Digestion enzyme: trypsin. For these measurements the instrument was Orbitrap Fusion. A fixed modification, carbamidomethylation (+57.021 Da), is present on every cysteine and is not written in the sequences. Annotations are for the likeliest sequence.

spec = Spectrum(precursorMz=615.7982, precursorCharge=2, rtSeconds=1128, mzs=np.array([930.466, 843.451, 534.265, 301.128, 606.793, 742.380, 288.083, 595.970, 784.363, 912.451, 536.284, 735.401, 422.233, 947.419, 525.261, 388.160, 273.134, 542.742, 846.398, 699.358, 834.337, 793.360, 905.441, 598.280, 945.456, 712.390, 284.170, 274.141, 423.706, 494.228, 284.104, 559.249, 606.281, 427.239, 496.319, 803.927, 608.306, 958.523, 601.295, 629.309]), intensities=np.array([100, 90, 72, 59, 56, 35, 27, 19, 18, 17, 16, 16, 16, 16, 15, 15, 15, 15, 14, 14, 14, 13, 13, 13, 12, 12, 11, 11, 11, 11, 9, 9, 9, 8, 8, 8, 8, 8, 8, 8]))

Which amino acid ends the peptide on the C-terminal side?
The residue is lysine (K).

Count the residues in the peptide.
The peptide has 10 residues.

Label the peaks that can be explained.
{"y2 +HK": 284.17, "y4 +VI": 496.32, "y6 +TD": 712.39, "y7 +M": 843.45, "y8 +S": 930.47, "y9(2+) +H": 534.27, "b2 +YH": 301.13, "b3 +S": 388.16, "b7": 834.34, "b8 +I": 947.42, "b9(2+) +H": 542.74, "y8-18": 912.45, "y9-18(2+)": 525.26, "a2": 273.13, "prec-18(2+)": 606.79}

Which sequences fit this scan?
1. YHSMTDVIHK: 0.99

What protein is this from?
Bifunctional aconitate hydratase 2/2-methylisocitrate dehydratase (EJB19_00425, A0AA94F5W6, Flavobacterium columnare), residues 508 to 517 (shared; other genes: 5).

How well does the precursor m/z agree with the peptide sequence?
Calculation gives m/z 615.8004, hence an error of -3.6 ppm.

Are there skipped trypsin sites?
Missed cleavages: none.

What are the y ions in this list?
y2, y4, y6, y7, y8 and y9.